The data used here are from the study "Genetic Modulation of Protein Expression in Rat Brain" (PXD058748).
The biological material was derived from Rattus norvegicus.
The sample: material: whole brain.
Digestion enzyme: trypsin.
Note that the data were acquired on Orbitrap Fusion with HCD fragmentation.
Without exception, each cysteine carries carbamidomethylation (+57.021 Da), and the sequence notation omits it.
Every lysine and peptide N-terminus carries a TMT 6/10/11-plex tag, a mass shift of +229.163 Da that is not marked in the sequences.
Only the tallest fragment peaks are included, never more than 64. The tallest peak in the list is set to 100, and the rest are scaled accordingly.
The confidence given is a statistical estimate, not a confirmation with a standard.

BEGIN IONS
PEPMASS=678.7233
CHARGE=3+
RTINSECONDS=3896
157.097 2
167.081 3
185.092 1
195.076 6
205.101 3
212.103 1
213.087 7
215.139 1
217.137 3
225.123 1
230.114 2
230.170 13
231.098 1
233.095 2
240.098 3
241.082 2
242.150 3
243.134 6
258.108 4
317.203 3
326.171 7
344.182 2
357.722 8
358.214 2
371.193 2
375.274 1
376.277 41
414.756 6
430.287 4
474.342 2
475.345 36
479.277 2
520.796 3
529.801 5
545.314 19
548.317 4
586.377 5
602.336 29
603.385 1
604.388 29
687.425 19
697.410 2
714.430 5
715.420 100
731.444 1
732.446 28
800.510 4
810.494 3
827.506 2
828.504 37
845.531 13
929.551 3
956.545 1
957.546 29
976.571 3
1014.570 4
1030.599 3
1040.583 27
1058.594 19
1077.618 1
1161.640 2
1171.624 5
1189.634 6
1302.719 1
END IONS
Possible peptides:
1) SLDGLLETMIQEVK, 99%
Modifications: only the fixed ones; Calculated mass: 2033.1484 Da; Error: -0.2 ppm; Explained intensity: 92%; Cleavages seen: 13 of 13; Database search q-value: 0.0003; Source protein: 25-hydroxycholesterol 7-alpha-hydroxylase (Cyp7b1, Q63688); Order taken from the database: none
Peak annotations: 205.101 = internal-TM-CO, 213.087 = internal-ET-H2O, 215.139 = internal-LE-CO, 225.123 = internal-LE-H2O, 230.114 = internal-QE-CO, 230.170 = whole tag, 231.098 = internal-ET, 233.095 = internal-TM, 240.098 = internal-QE-H2O, 242.150 = internal-IQ, 243.134 = internal-LE, 258.108 = internal-QE, 317.203 = b1, 326.171 = internal-LET-H2O, 344.182 = internal-LET, 357.722 = y4-H2O^2, 358.214 = y4-NH3^2, 371.193 = internal-IQE, 376.277 = y1, 414.756 = y5-NH3^2, 430.287 = b2, 475.345 = y2, 545.314 = b3, 586.377 = y3-H2O, 602.336 = b4, 604.388 = y3, 687.425 = a5, 697.410 = b5-H2O, 714.430 = y4-H2O, 715.420 = b5, 732.446 = y4, 800.510 = a6, 810.494 = b6-H2O, 828.504 = b6, 845.531 = y5, 929.551 = a7, 957.546 = b7, 976.571 = y6, 1030.599 = a8, 1040.583 = b8-H2O, 1058.594 = b8, 1077.618 = y7, 1161.640 = a9, 1171.624 = b9-H2O, 1189.634 = b9, 1302.719 = b10